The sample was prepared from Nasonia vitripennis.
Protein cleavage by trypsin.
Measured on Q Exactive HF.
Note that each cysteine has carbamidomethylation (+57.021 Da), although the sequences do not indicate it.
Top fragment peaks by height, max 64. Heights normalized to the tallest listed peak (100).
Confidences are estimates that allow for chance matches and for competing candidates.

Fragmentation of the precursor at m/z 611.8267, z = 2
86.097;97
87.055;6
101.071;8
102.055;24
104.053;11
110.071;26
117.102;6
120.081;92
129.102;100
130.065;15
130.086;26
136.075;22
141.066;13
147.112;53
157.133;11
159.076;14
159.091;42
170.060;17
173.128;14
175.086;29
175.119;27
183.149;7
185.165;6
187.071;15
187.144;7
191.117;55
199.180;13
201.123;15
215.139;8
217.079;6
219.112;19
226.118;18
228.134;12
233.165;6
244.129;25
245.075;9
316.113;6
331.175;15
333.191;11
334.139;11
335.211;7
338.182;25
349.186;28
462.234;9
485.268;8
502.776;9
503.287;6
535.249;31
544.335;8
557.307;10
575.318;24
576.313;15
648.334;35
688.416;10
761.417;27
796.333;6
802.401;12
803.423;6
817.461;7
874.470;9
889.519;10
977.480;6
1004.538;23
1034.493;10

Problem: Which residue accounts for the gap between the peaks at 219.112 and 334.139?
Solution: A gap of 115.027 fits aspartate (D), residue mass 115.027.

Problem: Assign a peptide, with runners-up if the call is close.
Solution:
- AFDKIIGEW(ox)K (confidence 0.90)

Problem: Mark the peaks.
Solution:
mz,ion
86.097,immonium L/I
102.055,immonium E
120.081,immonium F
129.102,y1-H2O
130.086,y1-NH3
147.112,y1
159.076,internal GE-CO
159.091,immonium W
187.071,internal GE
191.117,a2
219.112,b2
244.129,internal DK
331.175,y2-H2O
334.139,b3
349.186,y2
462.234,b4
502.776,y8(2+)
535.249,y4
557.307,b5-H2O
575.318,b5
576.313,y9(2+)
648.334,y5
761.417,y6
874.470,b8
889.519,y7
1004.538,y8

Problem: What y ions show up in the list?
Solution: y1, y2, y4, y5, y6, y7, y8 and y9.

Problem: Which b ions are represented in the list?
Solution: b2, b3, b4, b5 and b8.

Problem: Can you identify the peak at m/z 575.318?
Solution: What appears at m/z 575.318 is b5, namely the first 5 residues (AFDKI), charge 1+.